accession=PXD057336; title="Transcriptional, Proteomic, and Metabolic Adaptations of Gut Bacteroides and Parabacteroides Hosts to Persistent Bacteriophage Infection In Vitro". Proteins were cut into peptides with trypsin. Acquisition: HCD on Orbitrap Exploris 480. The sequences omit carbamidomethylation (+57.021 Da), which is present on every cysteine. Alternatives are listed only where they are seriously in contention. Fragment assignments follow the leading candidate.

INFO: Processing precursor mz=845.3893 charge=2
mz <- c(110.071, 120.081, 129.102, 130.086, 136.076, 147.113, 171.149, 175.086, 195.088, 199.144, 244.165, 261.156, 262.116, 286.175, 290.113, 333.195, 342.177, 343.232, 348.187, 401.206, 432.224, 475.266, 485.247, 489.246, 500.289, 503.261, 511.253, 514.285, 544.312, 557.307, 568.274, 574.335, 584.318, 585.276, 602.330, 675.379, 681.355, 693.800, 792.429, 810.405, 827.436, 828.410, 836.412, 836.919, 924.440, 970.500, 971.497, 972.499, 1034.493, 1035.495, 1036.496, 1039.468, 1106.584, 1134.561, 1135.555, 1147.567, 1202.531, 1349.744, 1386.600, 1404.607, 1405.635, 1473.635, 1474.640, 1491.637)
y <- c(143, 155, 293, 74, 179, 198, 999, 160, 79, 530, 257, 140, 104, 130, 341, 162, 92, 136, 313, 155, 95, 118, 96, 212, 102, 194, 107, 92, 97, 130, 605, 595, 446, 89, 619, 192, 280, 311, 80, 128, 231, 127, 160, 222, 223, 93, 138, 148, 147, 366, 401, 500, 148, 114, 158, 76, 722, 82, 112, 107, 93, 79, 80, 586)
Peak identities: y1 at 147.113; y2 at 261.156; y3 at 348.187; y4 at 511.253; y5 at 568.274; y6 at 681.355; y7 at 810.405; y8 at 924.440; y9 at 1039.468; y10 at 1202.531; y11 at 1404.607; y12 at 1491.637; b2 at 199.144; b3 at 286.175; y1-H2O at 129.102; y1-NH3 at 130.086; y11-H2O at 1386.600; y11-H2O^2 at 693.800; y12-H2O at 1473.635; a2 at 171.149; internal SW(+15.99)-CO at 262.116; internal SW(+15.99) at 290.113; imm(Y) at 136.076; y12-H2O M+1 at 1474.640
Proposed sequence: VVSW(+15.99)YDNEIGYSNK
ID confidence: 90%
Close rivals: none in contention
Monoisotopic mass: 1688.7682 Da
Share of listed intensity explained: 50%
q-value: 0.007